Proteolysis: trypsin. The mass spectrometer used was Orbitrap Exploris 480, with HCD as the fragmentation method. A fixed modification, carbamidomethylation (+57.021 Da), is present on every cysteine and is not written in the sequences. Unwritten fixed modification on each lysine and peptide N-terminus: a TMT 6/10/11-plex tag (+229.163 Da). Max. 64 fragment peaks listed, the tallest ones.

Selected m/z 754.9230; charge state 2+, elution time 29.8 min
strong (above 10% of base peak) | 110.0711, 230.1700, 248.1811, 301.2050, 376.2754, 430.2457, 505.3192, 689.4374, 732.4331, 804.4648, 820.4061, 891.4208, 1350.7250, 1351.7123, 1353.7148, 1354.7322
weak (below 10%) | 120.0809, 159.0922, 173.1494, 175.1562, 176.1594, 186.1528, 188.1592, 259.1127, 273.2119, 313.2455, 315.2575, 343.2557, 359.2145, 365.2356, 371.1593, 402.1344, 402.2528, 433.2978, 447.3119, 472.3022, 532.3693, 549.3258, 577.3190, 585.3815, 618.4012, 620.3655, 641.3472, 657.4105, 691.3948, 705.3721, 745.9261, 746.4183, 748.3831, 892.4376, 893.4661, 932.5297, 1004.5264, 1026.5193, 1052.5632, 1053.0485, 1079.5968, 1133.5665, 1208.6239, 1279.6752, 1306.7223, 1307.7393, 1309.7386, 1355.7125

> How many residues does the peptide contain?
It has 9 residues.

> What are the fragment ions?
| m/z | ion |
|---|---|
| 376.2754 | y1 +K |
| 505.3192 | y2 +E |
| 618.4012 | y3 +L |
| 689.4374 | y4 +A |
| 804.4648 | y5 +D |
| 932.5297 | y6 +Q |
| 1079.5968 | y7 +F |
| 1208.6239 | y8 +E |
| 301.2050 | b1 +A |
| 430.2457 | b2 +E |
| 577.3190 | b3 +F |
| 705.3721 | b4 +Q |
| 820.4061 | b5 +D |
| 1004.5264 | b7 +AL |
| 1133.5665 | b8 +E |
| 273.2119 | a1 |
| 402.2528 | a2 |
| 549.3258 | a3 |
| 745.9261 | precursor-H2O++ |
| 746.4183 | precursor-NH3++ |
| 120.0809 | imm. F |
| 230.1700 | whole tag |

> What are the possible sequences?
AEFQDALEK
Certainty: firm, 99%

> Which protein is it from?
Complement C4-A (C4A, P0C0L4), residues 317 to 325 (not unique: other genes encoding it, 1).

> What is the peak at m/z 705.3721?
The signal at m/z 705.3721 corresponds to b4, namely the first 4 residues (AEFQ), charge 1+.

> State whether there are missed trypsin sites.
There are none.

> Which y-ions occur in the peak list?
y1, y2, y3, y4, y5, y6, y7 and y8.